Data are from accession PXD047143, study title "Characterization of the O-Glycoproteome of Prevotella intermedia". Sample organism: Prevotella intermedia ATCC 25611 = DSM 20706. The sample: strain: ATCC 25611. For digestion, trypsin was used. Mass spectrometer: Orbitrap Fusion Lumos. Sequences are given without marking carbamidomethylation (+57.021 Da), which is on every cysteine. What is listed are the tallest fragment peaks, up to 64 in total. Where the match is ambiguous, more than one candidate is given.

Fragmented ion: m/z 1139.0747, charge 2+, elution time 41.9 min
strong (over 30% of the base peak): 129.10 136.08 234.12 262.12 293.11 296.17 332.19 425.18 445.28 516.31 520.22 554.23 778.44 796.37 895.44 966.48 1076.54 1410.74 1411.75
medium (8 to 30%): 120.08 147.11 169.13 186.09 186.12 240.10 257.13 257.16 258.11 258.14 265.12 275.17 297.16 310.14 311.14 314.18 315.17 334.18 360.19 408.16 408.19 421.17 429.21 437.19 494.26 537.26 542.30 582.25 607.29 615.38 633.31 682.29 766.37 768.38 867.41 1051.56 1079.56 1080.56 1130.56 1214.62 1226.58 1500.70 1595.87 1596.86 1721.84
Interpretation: NFYEQGKPVYCIYVAIGQK - very strong, 99%
Elemental formula: C106H157N25O29S; Theoretical neutral mass: 2276.1300 Da; Precursor error: +2.1 ppm; Intensity explained: 78%; Bonds covered: 14 of 18; Protein match: ATP synthase subunit alpha (atpA, A0A0H5B643); Location: 192-210; Taxon: Prevotella intermedia; Residues the ladder does not order: N1-F2, G6-K7, P8-V9, C11-I12
Peak annotations: imm(F) = 120.08, y1-H2O+ = 129.10, imm(Y) = 136.08, y1+ = 147.11, QG internal = 186.09, GK internal = 186.12, a2+ = 234.12, EQ-H2O internal = 240.10, y2-H2O+ = 257.16, EQ internal = 258.11, y2-NH3+ = 258.14, b2+ = 262.12, YE-CO internal = 265.12, y2+ = 275.17, YE internal = 293.11, FY internal = 311.14, y3-H2O+ = 314.18, y3-NH3+ = 315.17, y3+ = 332.19, YVA internal = 334.18, PVY internal = 360.19, b3-NH3+ = 408.16, YEQ internal = 421.17, b3+ = 425.18, YCI internal = 437.19, y4+ = 445.28, y5+ = 516.31, PVYC internal = 520.22, b4+ = 554.23, y6+ = 615.38, PVYCI internal = 633.31, b5+ = 682.29, y7+ = 778.44, PVYCIY internal = 796.37, b7+ = 867.41, y9+ = 1051.56, parent-NH3++ = 1130.56, y10+ = 1214.62, b10+ = 1226.58, y12+ = 1410.74, y12+ iso1 = 1411.75, y14+ = 1595.87